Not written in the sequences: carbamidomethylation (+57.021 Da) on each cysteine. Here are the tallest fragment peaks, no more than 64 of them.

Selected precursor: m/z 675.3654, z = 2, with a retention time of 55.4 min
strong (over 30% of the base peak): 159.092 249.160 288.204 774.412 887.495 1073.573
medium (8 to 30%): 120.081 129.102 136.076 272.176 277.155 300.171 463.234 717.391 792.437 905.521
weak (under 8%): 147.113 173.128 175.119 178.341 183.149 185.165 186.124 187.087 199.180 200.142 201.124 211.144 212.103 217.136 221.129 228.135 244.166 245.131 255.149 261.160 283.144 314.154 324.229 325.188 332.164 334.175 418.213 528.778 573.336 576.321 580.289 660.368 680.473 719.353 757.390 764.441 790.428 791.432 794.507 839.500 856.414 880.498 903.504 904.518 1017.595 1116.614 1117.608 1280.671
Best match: YIWIGGSGIDLR [99%]
Modified residues: none; Formula: C63H96N16O17; Calculated monoisotopic mass: 1348.7139 Da; Mass error: +1.7 ppm; Explained intensity: 70%; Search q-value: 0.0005; Specificity: one end was not made by the enzyme
Assignments:
y1 175.12
y2 288.20
y5 573.34
y6 660.37
y7 717.39
y8 774.41
y9 887.50
y10 1073.57
b2 277.16
b3 463.23
b4 576.32
y8-NH3 757.39
y10-NH3++ 528.78
a2 249.16
int. IGG 228.14
int. IW-CO 272.18
int. IW 300.17
immonium Y 136.08
immonium W 159.09

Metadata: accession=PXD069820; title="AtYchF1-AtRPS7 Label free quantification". Biological source: Arabidopsis thaliana. The sample: material: whole seedlings; time: 11 days old. The enzyme used for digestion was trypsin. Fragment spectra were generated by HCD and measured on Orbitrap Fusion Lumos.